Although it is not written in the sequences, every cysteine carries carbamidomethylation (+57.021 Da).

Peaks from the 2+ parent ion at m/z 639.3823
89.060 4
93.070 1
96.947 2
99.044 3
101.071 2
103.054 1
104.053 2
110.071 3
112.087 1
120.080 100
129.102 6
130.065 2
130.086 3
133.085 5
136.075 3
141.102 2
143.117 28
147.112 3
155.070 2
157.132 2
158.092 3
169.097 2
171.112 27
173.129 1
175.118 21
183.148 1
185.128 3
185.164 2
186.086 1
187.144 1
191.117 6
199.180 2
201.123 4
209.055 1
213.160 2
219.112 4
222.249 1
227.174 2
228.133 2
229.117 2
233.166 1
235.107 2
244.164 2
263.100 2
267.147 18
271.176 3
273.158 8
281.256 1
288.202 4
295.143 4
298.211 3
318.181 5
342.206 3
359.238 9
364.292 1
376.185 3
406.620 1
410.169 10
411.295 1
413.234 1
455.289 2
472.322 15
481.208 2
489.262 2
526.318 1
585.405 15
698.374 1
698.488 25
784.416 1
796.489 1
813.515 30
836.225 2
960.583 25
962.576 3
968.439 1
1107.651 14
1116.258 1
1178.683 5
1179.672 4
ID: VAFFDLLLALR [0.99]
PTMs: none
Molecular formula: C63H100N14O14
Intensity explained: 81%
Backbone bonds with an ion: 10 of 10
Source protein: Putative Heavy metal efflux system, outer membrane lipoprotein (NITMOv2_2614, A0A0K2GEK0)
Residues: 148-158
Organism: Nitrospira moscoviensis
Neutral mass: 1276.750 Da
Annotation: imm R-NH3 112.09; imm F 120.08; a2 143.12; LA-CO internal 157.13; y1-NH3 158.09; b2 171.11; y1 175.12; LA internal 185.13; AF-CO internal 191.12; LL-CO internal 199.18; DL-CO internal 201.12; AF internal 219.11; LL internal 227.17; DL internal 229.12; FD-CO internal 235.11; FD internal 263.10; FF-CO internal 267.15; y2-NH3 271.18; y2 288.20; FF internal 295.14; LLA internal 298.21; b3 318.18; y3 359.24; FDL internal 376.19; FFD internal 410.17; LLLA internal 411.30; y4 472.32; AFFD internal 481.21; y5 585.41; y6 698.49; y7-NH3 796.49; y7 813.52; y8 960.58; y9 1107.65; y10 1178.68

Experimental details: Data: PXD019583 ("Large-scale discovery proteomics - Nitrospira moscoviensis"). Species of origin: Nitrospira moscoviensis. Experimental condition: run type: fraction series; strain: M-1; genome: NZ_CP011801.1; material: cells; medium: NOB mineral salts medium with nitrite; setting: membrane bioreactor, steady state; extract: soluble protein fraction, high pH reversed-phase fractionated; fraction: high pH fraction 8. Proteins were subjected to digestion with trypsin. Acquisition instrument: Q Exactive.